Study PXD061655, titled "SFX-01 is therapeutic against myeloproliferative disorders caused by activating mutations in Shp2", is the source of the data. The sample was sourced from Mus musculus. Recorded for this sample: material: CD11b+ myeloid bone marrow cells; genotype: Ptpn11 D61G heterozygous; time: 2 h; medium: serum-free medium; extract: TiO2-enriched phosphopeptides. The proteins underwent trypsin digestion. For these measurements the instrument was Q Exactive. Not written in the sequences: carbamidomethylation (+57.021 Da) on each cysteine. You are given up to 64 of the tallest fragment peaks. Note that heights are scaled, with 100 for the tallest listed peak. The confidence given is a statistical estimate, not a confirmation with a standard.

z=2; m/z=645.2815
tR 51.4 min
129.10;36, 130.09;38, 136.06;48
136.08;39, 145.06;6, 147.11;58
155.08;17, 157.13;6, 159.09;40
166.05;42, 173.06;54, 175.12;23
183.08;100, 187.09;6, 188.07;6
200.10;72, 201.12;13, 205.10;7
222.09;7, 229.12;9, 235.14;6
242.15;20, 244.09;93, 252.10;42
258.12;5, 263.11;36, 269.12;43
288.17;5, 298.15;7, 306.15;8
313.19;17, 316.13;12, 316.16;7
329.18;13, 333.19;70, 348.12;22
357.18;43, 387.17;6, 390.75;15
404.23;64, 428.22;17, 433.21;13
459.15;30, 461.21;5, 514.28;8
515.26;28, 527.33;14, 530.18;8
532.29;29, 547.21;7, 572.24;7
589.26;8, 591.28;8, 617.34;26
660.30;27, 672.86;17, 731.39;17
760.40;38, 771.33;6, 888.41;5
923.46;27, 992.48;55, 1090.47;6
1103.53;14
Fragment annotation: 147.11 y1 +K, 333.19 y2 +W, 404.23 y3 +A, 532.29 y4 +Q, 760.40 y6 +DI, 923.46 y7 +Y, 1090.47 y8 +S(+79.97), 200.10 b2 +AQ, 129.10 y1-H2O, 130.09 y1-NH3, 316.16 y2-NH3, 514.28 y4-H2O, 515.26 y4-NH3, 992.48 y8-H3PO4, 183.08 b2-NH3, 269.12 b3-H3PO4, 547.21 b5-H3PO4, 660.30 b6-H3PO4, 201.12 internal DI-CO, 229.12 internal DI, 242.15 internal IQ, 258.12 internal AW, 313.19 internal IQA, 357.18 internal DIQ, 428.22 internal DIQA, 136.08 imm Y, 159.09 imm W
ID: AQS(+79.97)YDIQAWK
Posterior probability: 0.99
Other possibilities: n/a
PTMs: phosphorylation on S3; Bond coverage: 7 of 9; Organism: Mus musculus; Observed mass: 1288.548 Da